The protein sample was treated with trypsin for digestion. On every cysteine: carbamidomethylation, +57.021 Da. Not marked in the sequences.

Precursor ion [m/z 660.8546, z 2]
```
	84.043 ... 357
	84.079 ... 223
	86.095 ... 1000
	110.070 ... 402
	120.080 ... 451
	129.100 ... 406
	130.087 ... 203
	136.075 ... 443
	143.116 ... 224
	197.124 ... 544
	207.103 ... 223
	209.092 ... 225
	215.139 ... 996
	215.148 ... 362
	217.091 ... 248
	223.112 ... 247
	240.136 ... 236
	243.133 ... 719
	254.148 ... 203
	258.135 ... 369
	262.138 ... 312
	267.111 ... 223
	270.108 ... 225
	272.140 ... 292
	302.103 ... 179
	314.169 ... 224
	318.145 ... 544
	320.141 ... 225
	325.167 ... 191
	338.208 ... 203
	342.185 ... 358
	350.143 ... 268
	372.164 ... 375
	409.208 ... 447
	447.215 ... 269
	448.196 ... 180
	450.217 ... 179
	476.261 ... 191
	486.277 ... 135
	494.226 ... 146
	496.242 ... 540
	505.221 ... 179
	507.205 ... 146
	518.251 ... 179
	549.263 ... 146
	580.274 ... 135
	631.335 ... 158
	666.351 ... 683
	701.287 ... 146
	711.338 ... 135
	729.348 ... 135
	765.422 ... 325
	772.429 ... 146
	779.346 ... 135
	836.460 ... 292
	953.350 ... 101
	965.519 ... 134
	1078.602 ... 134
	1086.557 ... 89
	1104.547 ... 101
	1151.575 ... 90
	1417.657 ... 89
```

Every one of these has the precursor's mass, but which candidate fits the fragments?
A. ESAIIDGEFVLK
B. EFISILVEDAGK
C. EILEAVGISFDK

Option: C; peptide: EILEAVGISFDK. In terms of matched b and y ions, the counts are 0 for A, 0 for B and 9 for C.

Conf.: 99%
Peaks accounted for:
84.043	imm(E-H2O)
84.079	imm(K-NH3)
86.095	imm(L/I)
120.080	imm(F)
130.087	y1-NH3
215.139	a2
243.133	b2
262.138	y2
314.169	internal LEA
325.167	y6-NH3++
338.208	b3-H2O
350.143	internal SFD
409.208	y3
496.242	y4
666.351	y6
765.422	y7
836.460	y8
965.519	y9
1078.602	y10